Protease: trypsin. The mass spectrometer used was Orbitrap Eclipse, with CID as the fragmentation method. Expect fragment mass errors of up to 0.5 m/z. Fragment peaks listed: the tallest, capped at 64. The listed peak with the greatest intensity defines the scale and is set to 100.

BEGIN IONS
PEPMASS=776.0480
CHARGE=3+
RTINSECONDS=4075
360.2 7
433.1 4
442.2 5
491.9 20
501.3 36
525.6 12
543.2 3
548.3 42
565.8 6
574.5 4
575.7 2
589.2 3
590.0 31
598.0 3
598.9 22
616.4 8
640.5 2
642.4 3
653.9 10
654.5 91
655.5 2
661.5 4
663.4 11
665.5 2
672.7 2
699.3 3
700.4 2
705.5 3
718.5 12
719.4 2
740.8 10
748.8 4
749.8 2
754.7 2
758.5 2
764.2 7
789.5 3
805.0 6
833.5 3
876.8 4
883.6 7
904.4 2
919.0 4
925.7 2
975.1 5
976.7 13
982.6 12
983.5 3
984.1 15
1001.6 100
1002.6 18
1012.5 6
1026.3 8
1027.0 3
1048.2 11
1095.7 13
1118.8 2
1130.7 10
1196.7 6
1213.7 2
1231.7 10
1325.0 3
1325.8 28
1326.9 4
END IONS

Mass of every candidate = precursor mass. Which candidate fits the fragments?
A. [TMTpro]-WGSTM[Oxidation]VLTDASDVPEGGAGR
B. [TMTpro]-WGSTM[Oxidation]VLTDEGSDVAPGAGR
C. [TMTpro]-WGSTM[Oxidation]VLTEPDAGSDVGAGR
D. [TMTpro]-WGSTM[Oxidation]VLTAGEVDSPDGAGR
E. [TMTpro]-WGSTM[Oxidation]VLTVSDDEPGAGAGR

(C)
The b and y ion matches total 11 for A, 11 for B, 19 for C, 14 for D and 11 for E.

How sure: 0.98
Labelled peaks: 360.2 [y4], 574.5 [y6], 661.5 [y7], 718.5 [y8], 789.5 [y9], 904.4 [y10], 1001.6 [y11], 501.3 [y11^2], 1130.7 [y12], 565.8 [y12^2], 1231.7 [y13], 616.4 [y13^2], 883.6 [b5], 982.6 [b6], 491.9 [b6^2], 1095.7 [b7], 1196.7 [b8], 598.9 [b8^2], 1325.8 [b9], 663.4 [b9^2], 833.5 [b13^2], 984.1 [b16^2], 1048.2 [b18^2], 1213.7 [y13-H2O], 975.1 [b16-H2O^2], 548.3 [b2 or b7^2], 719.4 [y8 M+1], 983.5 [b6 M+1], 1002.6 [y11 M+1], 1326.9 [b9 M+1]